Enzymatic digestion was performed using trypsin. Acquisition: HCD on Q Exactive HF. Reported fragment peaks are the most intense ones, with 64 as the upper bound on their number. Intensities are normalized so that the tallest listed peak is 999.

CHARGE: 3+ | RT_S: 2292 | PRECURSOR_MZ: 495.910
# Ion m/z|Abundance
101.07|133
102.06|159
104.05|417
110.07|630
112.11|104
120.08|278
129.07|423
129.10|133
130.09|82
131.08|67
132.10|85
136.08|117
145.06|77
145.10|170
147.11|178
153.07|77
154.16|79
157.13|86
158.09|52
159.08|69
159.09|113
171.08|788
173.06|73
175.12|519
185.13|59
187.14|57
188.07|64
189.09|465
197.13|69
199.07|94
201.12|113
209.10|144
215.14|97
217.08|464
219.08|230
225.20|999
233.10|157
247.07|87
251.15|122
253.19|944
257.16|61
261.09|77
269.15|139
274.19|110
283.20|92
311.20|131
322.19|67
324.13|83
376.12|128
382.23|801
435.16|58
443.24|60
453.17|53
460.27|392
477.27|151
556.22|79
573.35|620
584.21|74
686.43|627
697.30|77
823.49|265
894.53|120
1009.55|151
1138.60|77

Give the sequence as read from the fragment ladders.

The precursor's neutral mass is 1484.708 Da, given m/z 495.910 and charge 3+.

The y series is read from the C-terminus and starts from water plus a proton (19.018):
y1 175.12: +156.10 = R
y2 274.19: +99.07 = V
y3 460.27: +186.08 = W
y4 573.35: +113.08 = L/I
y5 686.43: +113.08 = L/I
y6 823.49: +137.06 = H
y7 894.53: +71.04 = A
y8 1009.55: +115.02 = D
y9 1138.60: +129.05 = E
From the last y ion to the intact peptide (MH+): 347.12 = a gap (residues unknown)

These singly charged ions give only part of the sequence: {347.12}EDAHLLWVR. Any L could be I.

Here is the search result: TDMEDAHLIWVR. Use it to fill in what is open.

TDM accounts for the 347.12 gap (calc. 347.115).
Whole peptide: calculated 1484.708 Da, measured 1484.708.

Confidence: almost certain
Explained peaks: {"immonium H": 110.07, "y5": 686.43, "y4": 573.35, "y1": 175.12, "a2": 189.09, "b2": 217.08, "immonium M": 104.05, "y3": 460.27, "y6": 823.49, "immonium E": 102.06, "y8": 1009.55, "internal DME": 376.12, "y7": 894.53, "immonium W": 159.09, "y2": 274.19, "b2-H2O": 199.07, "internal DAH": 324.13, "y9": 1138.60, "internal AHL": 322.19, "y2-NH3": 257.16, "y3-NH3": 443.24, "internal EDAH": 453.17, "y1-NH3": 158.09}